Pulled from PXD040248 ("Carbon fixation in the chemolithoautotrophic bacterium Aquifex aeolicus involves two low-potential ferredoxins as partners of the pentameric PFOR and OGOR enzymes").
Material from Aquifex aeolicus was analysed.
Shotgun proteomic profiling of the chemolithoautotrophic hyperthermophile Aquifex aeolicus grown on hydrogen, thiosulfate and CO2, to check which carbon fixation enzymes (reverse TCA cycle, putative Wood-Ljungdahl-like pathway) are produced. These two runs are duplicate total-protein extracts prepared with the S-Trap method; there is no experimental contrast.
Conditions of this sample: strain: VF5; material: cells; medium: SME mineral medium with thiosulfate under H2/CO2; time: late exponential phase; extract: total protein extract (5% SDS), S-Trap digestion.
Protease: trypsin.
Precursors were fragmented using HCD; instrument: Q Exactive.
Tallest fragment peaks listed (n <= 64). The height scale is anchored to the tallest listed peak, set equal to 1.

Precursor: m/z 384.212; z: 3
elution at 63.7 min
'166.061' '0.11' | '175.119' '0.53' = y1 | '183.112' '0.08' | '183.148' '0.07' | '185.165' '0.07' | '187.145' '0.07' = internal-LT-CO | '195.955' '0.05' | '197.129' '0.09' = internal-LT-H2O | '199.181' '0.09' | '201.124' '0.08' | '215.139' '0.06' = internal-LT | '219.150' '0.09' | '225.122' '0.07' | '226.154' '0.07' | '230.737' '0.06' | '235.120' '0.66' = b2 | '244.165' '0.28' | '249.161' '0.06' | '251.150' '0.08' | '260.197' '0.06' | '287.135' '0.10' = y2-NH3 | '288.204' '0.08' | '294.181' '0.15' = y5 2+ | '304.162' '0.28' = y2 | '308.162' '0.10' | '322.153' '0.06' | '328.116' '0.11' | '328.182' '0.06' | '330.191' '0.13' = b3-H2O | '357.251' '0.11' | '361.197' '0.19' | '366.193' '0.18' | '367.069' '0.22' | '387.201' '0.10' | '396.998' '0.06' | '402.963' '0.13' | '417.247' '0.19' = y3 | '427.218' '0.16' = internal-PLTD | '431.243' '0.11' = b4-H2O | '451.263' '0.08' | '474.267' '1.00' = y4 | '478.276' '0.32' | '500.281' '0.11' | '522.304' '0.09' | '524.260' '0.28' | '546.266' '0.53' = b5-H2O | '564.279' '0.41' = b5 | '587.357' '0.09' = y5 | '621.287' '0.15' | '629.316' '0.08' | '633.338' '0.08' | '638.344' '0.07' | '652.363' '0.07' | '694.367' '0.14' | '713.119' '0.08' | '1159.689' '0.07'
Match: HPLTDIGLER
Match confidence: very strong, 99%
Share of listed intensity explained: 51%
Bonds covered: 6 of 9
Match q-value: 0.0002
Protein's organism: Aquifex aeolicus